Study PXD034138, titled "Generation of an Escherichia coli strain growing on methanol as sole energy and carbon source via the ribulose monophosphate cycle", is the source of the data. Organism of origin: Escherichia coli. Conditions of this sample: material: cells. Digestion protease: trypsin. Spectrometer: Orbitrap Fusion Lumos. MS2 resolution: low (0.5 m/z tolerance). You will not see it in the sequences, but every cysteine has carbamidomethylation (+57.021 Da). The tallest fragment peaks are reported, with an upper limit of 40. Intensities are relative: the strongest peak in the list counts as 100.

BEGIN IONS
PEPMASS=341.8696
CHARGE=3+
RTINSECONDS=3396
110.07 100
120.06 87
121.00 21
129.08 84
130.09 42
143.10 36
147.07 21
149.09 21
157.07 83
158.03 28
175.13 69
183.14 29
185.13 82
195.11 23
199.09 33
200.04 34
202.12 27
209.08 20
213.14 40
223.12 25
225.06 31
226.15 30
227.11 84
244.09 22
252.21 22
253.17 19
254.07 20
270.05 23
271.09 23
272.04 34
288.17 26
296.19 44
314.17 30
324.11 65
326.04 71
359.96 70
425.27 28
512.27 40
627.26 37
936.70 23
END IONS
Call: VIALDSHIR
Estimated probability: 99%
Modified residues: none
Elemental formula: C45H78N14O13
Bonds covered: 5 of 8
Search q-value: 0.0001
Identified fragments: {"imm H": 110.07, "y1-H2O": 157.07, "y1": 175.13, "a2": 185.13, "b2-H2O": 195.11, "b4++": 199.09, "b2": 213.14, "y2": 288.17, "y5++": 314.17, "y3": 425.27, "y4 or b5": 512.27, "y5": 627.26}